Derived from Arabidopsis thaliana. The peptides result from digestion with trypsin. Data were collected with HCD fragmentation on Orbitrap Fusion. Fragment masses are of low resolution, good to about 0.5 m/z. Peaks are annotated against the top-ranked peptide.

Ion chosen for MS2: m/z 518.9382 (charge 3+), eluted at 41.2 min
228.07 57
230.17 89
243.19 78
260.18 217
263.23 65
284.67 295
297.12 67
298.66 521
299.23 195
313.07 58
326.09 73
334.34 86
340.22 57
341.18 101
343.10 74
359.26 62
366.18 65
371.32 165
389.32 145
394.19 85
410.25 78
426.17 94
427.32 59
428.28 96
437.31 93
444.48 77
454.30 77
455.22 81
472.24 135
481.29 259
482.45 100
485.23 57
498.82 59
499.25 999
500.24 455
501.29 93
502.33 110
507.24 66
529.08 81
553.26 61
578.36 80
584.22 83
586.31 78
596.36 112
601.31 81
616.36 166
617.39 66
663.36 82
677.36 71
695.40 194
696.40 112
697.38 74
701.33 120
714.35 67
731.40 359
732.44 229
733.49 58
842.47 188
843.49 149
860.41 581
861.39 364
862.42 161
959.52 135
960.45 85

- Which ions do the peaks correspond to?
  260.18 y2, 389.32 y3, 502.33 y4, 616.36 y5, 731.40 y6, 366.18 y6 2+, 860.41 y7, 959.52 y8, 529.08 y9 2+, 428.28 b4, 499.25 b5, 596.36 b6, 298.66 b6 2+, 695.40 b7, 243.19 y2-NH3, 485.23 y4-NH3, 714.35 y6-NH3, 842.47 y7-H2O, 313.07 b3-H2O, 410.25 b4-H2O, 481.29 b5-H2O, 578.36 b6-H2O, 482.45 b5-H2O isotope, 500.24 b5 isotope, 617.39 y5 isotope, 696.40 b7 isotope, 861.39 y7 isotope, 960.45 y8 isotope

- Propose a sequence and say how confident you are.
  DSKPAPVEDNLELK (99%)

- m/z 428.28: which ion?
  Identity of m/z 428.28: b4 - the first 4 residues (DSKP), charge 1+.

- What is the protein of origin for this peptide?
  Splicing factor Cactin (CTN, F4I2J8), residues 549 to 562; the same sequence is also encoded elsewhere (other genes: 2).

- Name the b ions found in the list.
  b4, b5, b6 and b7.